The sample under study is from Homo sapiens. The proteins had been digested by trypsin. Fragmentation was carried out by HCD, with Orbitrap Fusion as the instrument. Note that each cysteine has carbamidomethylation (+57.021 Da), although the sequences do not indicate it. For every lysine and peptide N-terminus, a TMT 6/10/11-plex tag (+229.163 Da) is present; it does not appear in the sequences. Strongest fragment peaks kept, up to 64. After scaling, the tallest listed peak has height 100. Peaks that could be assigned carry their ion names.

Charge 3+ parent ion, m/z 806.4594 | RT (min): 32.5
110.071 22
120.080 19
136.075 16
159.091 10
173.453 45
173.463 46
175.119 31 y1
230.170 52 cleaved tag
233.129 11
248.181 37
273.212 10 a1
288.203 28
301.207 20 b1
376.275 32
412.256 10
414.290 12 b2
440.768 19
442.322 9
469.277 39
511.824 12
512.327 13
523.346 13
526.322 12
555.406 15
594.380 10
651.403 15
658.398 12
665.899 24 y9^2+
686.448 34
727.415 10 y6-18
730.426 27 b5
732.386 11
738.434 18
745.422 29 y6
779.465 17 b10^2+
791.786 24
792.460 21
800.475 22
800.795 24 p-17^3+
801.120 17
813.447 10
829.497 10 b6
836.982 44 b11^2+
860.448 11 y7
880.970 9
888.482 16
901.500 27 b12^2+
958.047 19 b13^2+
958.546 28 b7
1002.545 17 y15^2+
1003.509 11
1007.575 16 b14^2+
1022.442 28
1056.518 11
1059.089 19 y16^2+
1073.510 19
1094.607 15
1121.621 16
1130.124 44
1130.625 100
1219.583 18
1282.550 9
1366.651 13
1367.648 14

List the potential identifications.
ALSTQVEELKDELVTQR - secure

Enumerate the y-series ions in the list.
y1, y6, y7, y9, y15 and y16.